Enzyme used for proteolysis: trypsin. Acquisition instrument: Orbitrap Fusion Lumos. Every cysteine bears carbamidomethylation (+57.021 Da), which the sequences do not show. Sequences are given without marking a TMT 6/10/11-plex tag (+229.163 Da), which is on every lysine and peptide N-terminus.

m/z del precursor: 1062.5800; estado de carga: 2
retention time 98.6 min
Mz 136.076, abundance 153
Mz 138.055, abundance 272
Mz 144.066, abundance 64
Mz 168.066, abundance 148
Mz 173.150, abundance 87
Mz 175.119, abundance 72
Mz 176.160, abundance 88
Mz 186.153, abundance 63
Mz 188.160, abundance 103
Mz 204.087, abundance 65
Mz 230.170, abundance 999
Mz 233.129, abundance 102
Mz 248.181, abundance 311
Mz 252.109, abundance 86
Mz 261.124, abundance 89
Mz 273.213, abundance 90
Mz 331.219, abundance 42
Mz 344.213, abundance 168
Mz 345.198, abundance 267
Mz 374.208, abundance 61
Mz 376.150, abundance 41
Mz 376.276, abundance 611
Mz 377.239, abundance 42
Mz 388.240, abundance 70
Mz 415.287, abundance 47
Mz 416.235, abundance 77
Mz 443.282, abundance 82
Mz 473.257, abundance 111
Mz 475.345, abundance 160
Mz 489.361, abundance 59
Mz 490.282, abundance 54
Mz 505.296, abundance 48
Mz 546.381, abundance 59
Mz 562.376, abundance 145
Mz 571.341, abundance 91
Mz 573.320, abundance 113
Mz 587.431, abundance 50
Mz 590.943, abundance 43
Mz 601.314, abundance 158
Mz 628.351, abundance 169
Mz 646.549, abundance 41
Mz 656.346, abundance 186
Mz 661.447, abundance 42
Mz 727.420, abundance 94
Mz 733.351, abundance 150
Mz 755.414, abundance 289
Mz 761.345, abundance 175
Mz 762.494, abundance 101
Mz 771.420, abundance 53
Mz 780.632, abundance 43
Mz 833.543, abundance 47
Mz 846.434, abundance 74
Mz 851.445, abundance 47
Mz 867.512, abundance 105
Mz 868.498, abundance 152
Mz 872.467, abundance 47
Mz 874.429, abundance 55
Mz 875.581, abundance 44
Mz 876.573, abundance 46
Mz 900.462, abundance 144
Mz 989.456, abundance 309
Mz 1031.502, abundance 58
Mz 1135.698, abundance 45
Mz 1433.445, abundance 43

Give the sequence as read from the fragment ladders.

For precursor m/z 1062.5800 and charge 2+: neutral mass 2123.145 Da.

From a start of water plus a proton (19.018), the y ions read from the C-terminal end:
y1 376.276: +357.258 = K(+229.16)
y2 475.345: +99.069 = V
y3 562.376: +87.031 = S
y4 661.447: +99.071 = V
y5 762.494: +101.047 = T
y6 875.581: +113.087 = L/I
y8 1135.698: +260.117 = a gap that may be L/I + M(+15.99), or P + Y (this step gives no order)
Difference between MH+ and the last y ion: 988.45 = a gap that this step does not resolve

b series (read from the N-terminus; start 1.007, a proton):
b1 345.198: +344.191 = D with the terminal +229.16
b2 416.235: +71.037 = A
b3 473.257: +57.022 = G
b4 601.314: +128.057 = Q
b5 761.345: +160.031 = C(+57.02)
b6 874.429: +113.084 = L/I
b7 989.456: +115.027 = D

Sequence with mass gaps: DAGQCLD<260.117>LTVSVK. L stands for leucine or isoleucine, which have the same mass.

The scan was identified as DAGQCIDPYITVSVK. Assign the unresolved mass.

PY accounts for the 260.117 gap (calc. 260.116).
The whole peptide comes to 2123.134 Da, against 2123.145 measured.

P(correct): 99%
Fragment annotation:
* 136.076 = imm Y
* 230.170 = tag ion
* 345.198 = b1
* 374.208 = int(PYI)
* 376.150 = int(DPY)
* 376.276 = y1
* 388.240 = a2
* 416.235 = b2
* 473.257 = b3
* 475.345 = y2
* 562.376 = y3
* 573.320 = a4
* 601.314 = b4
* 661.447 = y4
* 733.351 = a5
* 761.345 = b5
* 762.494 = y5
* 846.434 = a6
* 874.429 = b6
* 875.581 = y6
* 989.456 = b7
* 1135.698 = y8